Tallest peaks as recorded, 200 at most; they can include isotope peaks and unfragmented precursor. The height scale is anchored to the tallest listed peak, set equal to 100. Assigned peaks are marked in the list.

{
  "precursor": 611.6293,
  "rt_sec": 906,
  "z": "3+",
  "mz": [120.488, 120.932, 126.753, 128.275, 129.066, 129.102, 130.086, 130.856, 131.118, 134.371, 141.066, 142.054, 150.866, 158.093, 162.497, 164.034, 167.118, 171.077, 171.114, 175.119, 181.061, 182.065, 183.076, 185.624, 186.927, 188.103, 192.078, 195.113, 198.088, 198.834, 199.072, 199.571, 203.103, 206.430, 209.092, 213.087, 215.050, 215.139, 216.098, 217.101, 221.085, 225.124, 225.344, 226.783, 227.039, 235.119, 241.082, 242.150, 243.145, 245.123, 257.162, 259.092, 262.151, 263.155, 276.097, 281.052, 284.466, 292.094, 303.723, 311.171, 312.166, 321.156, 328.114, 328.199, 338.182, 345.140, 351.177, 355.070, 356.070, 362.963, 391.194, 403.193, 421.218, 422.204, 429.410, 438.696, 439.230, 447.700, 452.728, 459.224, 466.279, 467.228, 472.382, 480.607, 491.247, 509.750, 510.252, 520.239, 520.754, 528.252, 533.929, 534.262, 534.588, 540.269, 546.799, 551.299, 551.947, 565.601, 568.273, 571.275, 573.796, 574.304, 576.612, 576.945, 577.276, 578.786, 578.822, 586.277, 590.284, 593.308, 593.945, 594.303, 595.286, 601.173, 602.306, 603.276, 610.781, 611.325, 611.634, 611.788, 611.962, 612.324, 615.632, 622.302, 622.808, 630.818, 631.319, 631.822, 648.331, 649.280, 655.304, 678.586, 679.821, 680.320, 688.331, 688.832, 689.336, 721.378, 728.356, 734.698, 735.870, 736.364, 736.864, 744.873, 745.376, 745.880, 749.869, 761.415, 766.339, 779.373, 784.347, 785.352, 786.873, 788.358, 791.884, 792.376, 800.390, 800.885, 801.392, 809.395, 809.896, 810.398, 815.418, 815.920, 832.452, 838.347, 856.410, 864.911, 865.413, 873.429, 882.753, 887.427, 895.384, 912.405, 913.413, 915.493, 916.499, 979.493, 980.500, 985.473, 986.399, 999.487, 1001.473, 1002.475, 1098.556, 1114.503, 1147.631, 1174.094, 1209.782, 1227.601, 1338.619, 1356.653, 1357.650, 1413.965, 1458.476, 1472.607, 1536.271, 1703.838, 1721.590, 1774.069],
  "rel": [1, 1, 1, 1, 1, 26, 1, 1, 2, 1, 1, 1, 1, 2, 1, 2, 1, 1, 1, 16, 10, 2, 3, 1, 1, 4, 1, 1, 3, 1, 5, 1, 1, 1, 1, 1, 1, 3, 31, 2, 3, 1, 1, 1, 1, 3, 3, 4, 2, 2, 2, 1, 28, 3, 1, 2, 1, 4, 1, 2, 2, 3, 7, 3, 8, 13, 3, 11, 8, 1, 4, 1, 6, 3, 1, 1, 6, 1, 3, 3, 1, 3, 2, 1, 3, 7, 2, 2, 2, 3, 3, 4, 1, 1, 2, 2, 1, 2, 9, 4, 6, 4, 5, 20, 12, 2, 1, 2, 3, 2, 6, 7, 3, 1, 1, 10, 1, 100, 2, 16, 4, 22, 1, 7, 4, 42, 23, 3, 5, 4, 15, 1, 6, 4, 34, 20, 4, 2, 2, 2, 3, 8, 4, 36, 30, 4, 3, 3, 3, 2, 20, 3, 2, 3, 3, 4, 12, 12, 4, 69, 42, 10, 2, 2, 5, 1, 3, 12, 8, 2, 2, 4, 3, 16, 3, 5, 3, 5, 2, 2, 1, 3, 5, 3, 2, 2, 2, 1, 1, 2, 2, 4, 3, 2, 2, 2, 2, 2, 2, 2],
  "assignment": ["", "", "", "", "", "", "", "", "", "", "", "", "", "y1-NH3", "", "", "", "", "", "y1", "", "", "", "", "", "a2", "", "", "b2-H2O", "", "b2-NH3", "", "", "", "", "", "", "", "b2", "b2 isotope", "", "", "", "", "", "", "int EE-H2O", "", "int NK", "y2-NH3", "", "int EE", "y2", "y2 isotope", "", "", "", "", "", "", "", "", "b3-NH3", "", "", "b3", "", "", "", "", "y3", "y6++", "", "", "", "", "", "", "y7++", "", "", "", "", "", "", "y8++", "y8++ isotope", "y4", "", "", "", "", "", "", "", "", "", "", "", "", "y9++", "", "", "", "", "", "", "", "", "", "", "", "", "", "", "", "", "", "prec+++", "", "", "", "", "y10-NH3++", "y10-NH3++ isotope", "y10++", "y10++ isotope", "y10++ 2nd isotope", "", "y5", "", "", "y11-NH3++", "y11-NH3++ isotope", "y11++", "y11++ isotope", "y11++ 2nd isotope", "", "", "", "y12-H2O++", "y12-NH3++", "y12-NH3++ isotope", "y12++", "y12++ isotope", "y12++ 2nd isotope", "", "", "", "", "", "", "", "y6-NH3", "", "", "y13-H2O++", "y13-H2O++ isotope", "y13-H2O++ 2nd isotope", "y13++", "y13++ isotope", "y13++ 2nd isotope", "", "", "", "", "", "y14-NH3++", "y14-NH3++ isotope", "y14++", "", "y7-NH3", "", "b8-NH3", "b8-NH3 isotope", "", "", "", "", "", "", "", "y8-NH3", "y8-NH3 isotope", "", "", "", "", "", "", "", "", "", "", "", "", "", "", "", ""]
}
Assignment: SQELDNKNVREEESR, high
PTMs: none
Calculated monoisotopic mass: 1831.8660 Da
Intensity explained: 51%
Cleavages seen: 14 of 14
Precursor neutral mass: 1831.866 Da
Order taken from the database: none

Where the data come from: The sample is from Homo sapiens. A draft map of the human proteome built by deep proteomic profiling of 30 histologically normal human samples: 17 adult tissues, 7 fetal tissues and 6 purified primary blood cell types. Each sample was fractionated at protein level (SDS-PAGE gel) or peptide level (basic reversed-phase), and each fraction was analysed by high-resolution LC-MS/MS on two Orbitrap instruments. Conditions of this sample: clinical group: histologically normal; time: fetal; material: ovary; extract: basic reversed-phase peptide fractionation; method: basic reversed-phase fractionation, LTQ Orbitrap Elite; fraction: 02. Peptides were produced with trypsin as the protease. Note that fragmentation was by HCD.